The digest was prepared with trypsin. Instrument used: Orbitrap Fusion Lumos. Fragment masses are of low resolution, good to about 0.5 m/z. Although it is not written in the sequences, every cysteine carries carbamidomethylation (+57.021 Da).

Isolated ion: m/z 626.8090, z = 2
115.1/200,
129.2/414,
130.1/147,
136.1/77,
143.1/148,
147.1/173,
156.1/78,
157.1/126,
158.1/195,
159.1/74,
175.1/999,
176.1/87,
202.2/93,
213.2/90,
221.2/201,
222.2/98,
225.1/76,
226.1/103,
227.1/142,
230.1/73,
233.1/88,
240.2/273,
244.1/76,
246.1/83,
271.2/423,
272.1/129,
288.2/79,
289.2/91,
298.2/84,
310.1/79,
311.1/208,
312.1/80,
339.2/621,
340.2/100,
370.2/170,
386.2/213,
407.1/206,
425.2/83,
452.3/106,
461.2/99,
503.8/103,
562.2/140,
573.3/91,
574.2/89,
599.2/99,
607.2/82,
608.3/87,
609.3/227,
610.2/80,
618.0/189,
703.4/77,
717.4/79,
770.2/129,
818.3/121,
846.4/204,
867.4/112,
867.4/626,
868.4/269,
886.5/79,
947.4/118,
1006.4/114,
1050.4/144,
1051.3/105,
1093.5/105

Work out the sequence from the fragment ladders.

The neutral mass calculated from the precursor m/z 626.8090 and charge 2+ is 1251.603 Da.

y series, read from the C-terminus, beginning at water plus a proton (19.018):
y1 175.1: +156.1 = R
y3 407.1: +232.0 = a gap that fits M + T (order open)
y5 607.2: +200.1 = a gap that fits A + E, or L/I + S, or T + V (order open)
y6 770.2: +163.0 = Y
y7 867.4: +97.2 = P
What remains between the final y ion and the whole peptide (MH+)? 385.2 = residues left unassigned

With a proton (1.007) as the starting point, the b ladder from the N-terminus reads:
b2 143.1: +142.1 = a gap consistent with A + A
b3 230.1: +87.0 = S
b4 386.2: +156.1 = R
b(n) 717.4: +331.2 = residues left unassigned
b(n) 846.4: +129.0 = E
b(n) 947.4: +101.0 = T
Step from the final b ion to the whole peptide (MH+ - H2O): 287.2 = a gap that fits M + R, or T + W (order open)

Across the two ladders, b 717.4 to the complement of y 607.2: 71.0 = A
Across the two ladders, b 947.4 to the complement of y 175.1: 131.1 = M

These steps get as far as <142.1>SRPYAETMR, leaving the gaps open.

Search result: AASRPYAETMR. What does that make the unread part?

142.1 = AA (calculated 142.074)
Total: 1251.603 Da calculated, 1251.603 Da from the precursor.

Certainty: 99%
Assigned peaks: 175.1 is y1 +R | 407.1 is y3 +TM | 607.2 is y5 +AE | 770.2 is y6 +Y | 867.4 is y7 +P | 143.1 is b2 +AA | 230.1 is b3 +S | 386.2 is b4 +R | 717.4 is b7 +PYA | 846.4 is b8 +E | 947.4 is b9 +T | 157.1 is y1-H2O | 158.1 is y1-NH3 | 288.2 is y2-H2O | 1093.5 is y9-NH3 | 115.1 is a2 | 202.2 is a3 | 618.0 is precursor-H2O(2+) | 136.1 is imm. Y | 868.4 is y7 M+1